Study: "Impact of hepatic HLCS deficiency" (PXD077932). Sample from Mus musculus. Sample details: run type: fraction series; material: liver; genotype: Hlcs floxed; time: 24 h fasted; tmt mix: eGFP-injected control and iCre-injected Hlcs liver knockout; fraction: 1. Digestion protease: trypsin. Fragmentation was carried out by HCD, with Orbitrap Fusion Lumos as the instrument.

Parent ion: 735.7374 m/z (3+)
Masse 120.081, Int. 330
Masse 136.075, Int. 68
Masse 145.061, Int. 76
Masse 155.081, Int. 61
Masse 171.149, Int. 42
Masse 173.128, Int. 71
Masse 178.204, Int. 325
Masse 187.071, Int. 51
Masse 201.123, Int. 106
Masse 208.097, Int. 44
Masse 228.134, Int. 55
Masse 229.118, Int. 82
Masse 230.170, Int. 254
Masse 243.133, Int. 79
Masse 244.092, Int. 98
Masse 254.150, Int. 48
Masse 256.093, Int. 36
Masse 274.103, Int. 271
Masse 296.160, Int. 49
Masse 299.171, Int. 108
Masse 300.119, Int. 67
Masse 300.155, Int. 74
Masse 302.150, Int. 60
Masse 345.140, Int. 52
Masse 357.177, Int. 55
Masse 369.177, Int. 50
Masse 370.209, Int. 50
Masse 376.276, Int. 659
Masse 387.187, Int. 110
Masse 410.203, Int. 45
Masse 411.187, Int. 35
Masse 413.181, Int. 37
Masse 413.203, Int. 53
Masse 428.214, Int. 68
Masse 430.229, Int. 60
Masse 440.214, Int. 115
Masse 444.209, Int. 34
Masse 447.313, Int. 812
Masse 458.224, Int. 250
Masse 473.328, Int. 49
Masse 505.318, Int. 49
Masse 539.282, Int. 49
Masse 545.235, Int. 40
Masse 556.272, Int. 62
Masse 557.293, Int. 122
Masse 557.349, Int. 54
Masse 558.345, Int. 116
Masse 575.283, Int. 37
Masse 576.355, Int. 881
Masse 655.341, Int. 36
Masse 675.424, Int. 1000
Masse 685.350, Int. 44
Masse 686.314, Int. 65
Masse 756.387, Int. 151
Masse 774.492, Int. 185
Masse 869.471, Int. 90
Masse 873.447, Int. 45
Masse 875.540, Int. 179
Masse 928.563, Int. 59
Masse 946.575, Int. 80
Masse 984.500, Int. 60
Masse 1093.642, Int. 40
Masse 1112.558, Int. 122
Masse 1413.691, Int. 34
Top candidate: SGELAVQALDQFATVVEAK(tmt) (0.99)
PTMs: a TMT 6/10/11-plex tag on K19 | Formula: C95[13C]4H162N23[15N]O32 | Calculated monoisotopic mass: 2204.1892 Da | Precursor mass error: +0.6 ppm | Bonds covered: 17 of 18 | From protein: Very long-chain specific acyl-CoA dehydrogenase, mitochondrial (Acadvl, P50544) | Taxon: Mus musculus
Peak assignments: y1 at 376.28; y2 at 447.31; y3 at 576.36; y4 at 675.42; y5 at 774.49; y6 at 875.54; y7 at 946.58; y8 at 1093.64; b2 at 145.06; b3 at 274.10; b4 at 387.19; b5 at 458.22; b6 at 557.29; b7 at 685.35; b8 at 756.39; b9 at 869.47; b10 at 984.50; b11 at 1112.56; y3-H2O at 558.35; y7-H2O at 928.56; b3-H2O at 256.09; b4-H2O at 369.18; b5-H2O at 440.21; b6-H2O at 539.28; b14-H2O at 1413.69; a5 at 430.23; int TV-CO at 173.13; int GE at 187.07; int TV at 201.12; int VQ at 228.13; int LD at 229.12; int EL at 243.13; int DQ at 244.09; int AVQ at 299.17; int GEL at 300.16; int LDQ at 357.18; int AVQA at 370.21; int QALD at 428.21; imm(F) at 120.08; whole tag at 230.17